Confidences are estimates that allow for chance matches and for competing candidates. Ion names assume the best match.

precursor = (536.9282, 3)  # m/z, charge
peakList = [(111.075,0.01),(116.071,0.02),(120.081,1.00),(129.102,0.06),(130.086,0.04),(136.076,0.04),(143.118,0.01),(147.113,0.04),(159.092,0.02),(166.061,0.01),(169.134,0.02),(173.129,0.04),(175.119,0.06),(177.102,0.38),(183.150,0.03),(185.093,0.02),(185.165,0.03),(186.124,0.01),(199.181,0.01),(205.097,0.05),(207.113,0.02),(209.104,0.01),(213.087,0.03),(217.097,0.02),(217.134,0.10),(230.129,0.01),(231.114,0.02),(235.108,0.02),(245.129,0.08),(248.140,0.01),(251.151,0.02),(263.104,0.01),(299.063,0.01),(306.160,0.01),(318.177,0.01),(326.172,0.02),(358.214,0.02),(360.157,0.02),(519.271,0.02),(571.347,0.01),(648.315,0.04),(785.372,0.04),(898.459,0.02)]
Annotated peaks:
175.119	y1
306.160	y2
519.271	y4
648.315	y5
785.372	y6
898.459	y7
205.097	b2
177.102	a2
185.093	internal-DP-CO
213.087	internal-DP
217.134	internal-PF-CO
235.108	internal-FD-CO
245.129	internal-PF
251.151	internal-LH
263.104	internal-FD
358.214	internal-PFL
360.157	internal-FDP
120.081	immonium F
Interpretation: GFFDPFLHENVMR
Match confidence: firm
Error: +4.5 ppm | Intensity explained: 78% | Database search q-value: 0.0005 | Residues the ladder does not order: G1-F2, F3-F6, N10-V11

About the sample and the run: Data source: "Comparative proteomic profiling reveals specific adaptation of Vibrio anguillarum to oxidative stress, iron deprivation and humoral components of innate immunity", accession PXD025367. Sample conditions: organism: Vibrio anguillarum. Enzyme used for proteolysis: trypsin. Instrument: Q Exactive (fragmentation by HCD).